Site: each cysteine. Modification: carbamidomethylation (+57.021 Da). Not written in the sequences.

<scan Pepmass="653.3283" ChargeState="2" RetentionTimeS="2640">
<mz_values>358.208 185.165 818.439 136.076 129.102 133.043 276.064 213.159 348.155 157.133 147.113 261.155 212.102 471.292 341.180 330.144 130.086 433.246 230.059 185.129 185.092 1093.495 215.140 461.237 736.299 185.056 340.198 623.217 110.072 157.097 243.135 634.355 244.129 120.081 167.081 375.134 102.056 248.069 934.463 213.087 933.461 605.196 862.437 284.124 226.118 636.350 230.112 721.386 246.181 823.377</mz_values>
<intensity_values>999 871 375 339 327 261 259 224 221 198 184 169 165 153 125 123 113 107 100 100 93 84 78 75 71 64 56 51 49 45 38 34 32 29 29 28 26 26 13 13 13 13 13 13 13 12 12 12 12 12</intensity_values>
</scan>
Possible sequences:
1. IVCDPSYLPNK [0.99]
PTMs: only the fixed ones
Elemental formula: C58H92N14O18S
Calculated mass: 1304.6435 Da
Explained intensity: 84%
Protein match: Guanosine nucleotide diphosphate dissociation inhibitor 2 (GDI2, O24653)
Protein positions: 281-291
Precursor neutral mass: 1304.642 Da
Peak annotations:
y1-H2O 129.102
y1-NH3 130.086
imm. C(cam) 133.043
imm. Y 136.076
y1 147.113
int. PS-CO 157.097
int. PS-H2O 167.081
int. PS 185.092
a2 185.165
int. PN 212.102
int. DP 213.087
b2 213.159
y2-NH3 244.129
int. CD-CO 248.069
y2 261.155
int. CD 276.064
int. PSY-H2O 330.144
y3-H2O 340.198
y3-NH3 341.180
int. PSY 348.155
y3 358.208
int. VCD 375.134
int. PSYL 461.237
y4 471.292
y5 634.355
y6 721.386
y7 818.439
y8 933.461
y8+i 934.463
y9 1093.495

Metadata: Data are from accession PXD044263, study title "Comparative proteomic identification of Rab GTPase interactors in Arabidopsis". The sample was prepared from Arabidopsis thaliana. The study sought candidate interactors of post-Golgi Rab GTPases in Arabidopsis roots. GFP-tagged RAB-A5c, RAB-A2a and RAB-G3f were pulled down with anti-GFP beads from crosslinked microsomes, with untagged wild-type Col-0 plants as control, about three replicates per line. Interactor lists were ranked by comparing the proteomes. Conditions of this sample: strain: Col-0; material: roots; treatment: naphthyl acetic acid; dose: 5 µM; time: 3 days after treatment (17 days growth); medium: 0.3x Murashige and Skoog, 1% sucrose, liquid; extract: anti-GFP co-immunoprecipitation of crosslinked microsomes. The digesting enzyme was trypsin. Note that the instrument was Q Exactive.